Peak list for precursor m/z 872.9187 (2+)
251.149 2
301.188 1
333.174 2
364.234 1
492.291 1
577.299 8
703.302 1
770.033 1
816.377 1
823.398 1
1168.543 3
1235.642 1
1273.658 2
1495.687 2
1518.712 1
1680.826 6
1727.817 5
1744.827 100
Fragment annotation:
  251.149 b(2)
  333.174 y(3)
  364.234 b(3)
  492.291 b(4)
  577.299 y(5)
  816.377 y(14)(2+)
  1168.543 b(10)
  1744.827 parent
Putative peptide: LHLQGQTM[Oxidation]QDPFGEK, highly likely
Error: -1.2 ppm; Intensity explained: 85%; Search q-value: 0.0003; Neutral mass: 1743.823 Da; Order not shown by the fragments: G5-D10, P11-F12, G13-K15

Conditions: Sample: Mus musculus. Conditions of this sample: treatment: proximity-dependent biotinylation of Lima1 interactors; extract: anti-biotin antibody enrichment of biotinylated peptides. Proteolysis was carried out with trypsin. The measurements were made on timsTOF Pro. The software merged each recognised isotope cluster into one peak at charge 1.